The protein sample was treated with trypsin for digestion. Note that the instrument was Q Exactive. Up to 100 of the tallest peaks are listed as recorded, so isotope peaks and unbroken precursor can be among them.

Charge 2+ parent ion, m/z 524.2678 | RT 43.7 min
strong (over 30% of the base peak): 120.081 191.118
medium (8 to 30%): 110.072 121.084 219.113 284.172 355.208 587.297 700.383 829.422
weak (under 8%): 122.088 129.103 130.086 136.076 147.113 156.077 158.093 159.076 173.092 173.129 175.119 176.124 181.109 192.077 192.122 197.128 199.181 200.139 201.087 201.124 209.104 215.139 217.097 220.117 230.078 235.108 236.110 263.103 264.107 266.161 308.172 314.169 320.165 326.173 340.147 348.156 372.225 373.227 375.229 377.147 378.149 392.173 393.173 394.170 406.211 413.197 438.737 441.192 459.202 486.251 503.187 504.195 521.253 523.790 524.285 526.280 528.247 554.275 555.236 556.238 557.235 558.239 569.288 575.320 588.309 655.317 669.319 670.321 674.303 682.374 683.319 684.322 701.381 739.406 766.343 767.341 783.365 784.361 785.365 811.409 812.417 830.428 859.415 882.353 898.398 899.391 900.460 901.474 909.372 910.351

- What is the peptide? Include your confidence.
  FAELTMAHK, 0.99

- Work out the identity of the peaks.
  H immonium = 110.072; F immonium = 120.081; F immonium isotope = 121.084; F immonium 2nd isotope = 122.088; y1-18 = 129.103; y1-17 = 130.086; y1 = 147.113; internal AE-28 = 173.092; internal AH-28 = 181.109; a2 = 191.118; a2 isotope = 192.122; internal LT-18 = 197.128; internal AE = 201.087; internal AH = 209.104; internal LT = 215.139; b2 = 219.113; b2 isotope = 220.117; y2-18 = 266.161; y2 = 284.172; internal AEL = 314.169; internal MAH = 340.147; b3 = 348.156; y3 = 355.208; y7-18^2 = 406.211; internal TMAH = 441.192; y4 = 486.251; y5-18 = 569.288; y5 = 587.297; y6-18 = 682.374; y6 = 700.383; y6 isotope = 701.381; y7-18 = 811.409; y7-18 isotope = 812.417; y7 = 829.422; y7 isotope = 830.428; y8 = 900.460

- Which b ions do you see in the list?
  b2 and b3.

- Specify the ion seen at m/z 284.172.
  m/z 284.172 is due to y2, that is, the last 2 residues (HK), charge 1+.

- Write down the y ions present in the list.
  y1, y2, y3, y4, y5, y6, y7 and y8.